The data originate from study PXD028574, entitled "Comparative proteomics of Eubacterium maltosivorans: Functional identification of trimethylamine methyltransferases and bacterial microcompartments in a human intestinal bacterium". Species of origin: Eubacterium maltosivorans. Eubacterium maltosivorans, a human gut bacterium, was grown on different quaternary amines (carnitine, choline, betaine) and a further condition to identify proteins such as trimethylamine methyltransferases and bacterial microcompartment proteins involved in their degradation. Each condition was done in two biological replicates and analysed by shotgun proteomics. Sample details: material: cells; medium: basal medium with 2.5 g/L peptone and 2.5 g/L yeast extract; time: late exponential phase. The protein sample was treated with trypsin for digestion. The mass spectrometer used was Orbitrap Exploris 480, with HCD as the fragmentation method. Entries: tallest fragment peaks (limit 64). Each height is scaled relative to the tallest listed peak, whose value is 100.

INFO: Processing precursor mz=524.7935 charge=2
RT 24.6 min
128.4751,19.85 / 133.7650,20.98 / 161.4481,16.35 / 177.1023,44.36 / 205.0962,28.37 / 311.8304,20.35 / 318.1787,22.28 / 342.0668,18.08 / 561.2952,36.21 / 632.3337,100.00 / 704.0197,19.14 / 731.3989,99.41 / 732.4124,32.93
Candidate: GFIVAADSLR [0.90]
Modifications: none
Calculated monoisotopic mass: 1047.5713 Da
Error: +1.1 ppm
Share of listed intensity explained: 69%
Protein: Mannose-1-phosphate guanyltransferase C-terminal domain-containing protein (CPZ25_010895, A0A4P9CAS4)
Protein positions: 61-70
Protein's organism: Eubacterium maltosivorans
Measured neutral mass: 1047.572 Da
Assignments:
177.1023,a2
205.0962,b2
318.1787,b3
561.2952,y5
632.3337,y6
731.3989,y7